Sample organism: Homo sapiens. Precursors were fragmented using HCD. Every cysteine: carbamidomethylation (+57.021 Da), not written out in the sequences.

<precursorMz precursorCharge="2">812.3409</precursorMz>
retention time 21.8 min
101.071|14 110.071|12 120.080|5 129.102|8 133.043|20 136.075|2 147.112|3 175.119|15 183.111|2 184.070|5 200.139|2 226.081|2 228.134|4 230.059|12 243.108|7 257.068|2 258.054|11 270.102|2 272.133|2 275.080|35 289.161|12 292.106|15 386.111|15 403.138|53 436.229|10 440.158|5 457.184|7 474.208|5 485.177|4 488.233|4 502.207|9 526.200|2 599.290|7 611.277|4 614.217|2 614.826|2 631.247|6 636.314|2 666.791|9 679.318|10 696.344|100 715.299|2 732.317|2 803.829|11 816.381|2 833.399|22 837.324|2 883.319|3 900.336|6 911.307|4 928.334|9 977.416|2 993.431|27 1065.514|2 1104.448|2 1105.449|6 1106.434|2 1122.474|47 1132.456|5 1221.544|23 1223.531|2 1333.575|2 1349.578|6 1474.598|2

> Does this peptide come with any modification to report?
No, none to report.

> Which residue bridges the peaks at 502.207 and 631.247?
The separation is 129.040, consistent with glutamate (E) at residue mass 129.043.

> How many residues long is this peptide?
12 residues in total.

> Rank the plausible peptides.
#1 CNQVECHPYFNR [confident, 99%]

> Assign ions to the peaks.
{"imm(Q)": 101.071, "imm(H)": 110.071, "imm(F)": 120.080, "a1": 133.043, "imm(Y)": 136.075, "y1": 175.119, "QV-CO internal": 200.139, "QV internal": 228.134, "NQ internal": 243.108, "b2-H2O": 257.068, "b2-NH3": 258.054, "y2-NH3": 272.133, "b2": 275.080, "y2": 289.161, "b3-NH3": 386.111, "b3": 403.138, "y3": 436.229, "a4": 474.208, "b4-NH3": 485.177, "b4": 502.207, "y4": 599.290, "y9 2+": 611.277, "b5-NH3": 614.217, "b5": 631.247, "y10-NH3 2+": 666.791, "y5-NH3": 679.318, "y5": 696.344, "prec-NH3 2+": 803.829, "y6-NH3": 816.381, "y6": 833.399, "a7": 900.336, "b7-NH3": 911.307, "b7": 928.334, "y7": 993.431, "y8-NH3": 1105.449, "y8": 1122.474, "y9": 1221.544}

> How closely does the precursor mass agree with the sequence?
The m/z should be 812.3432 in theory, so the error is -2.8 ppm.

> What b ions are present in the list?
b2, b3, b4, b5 and b7.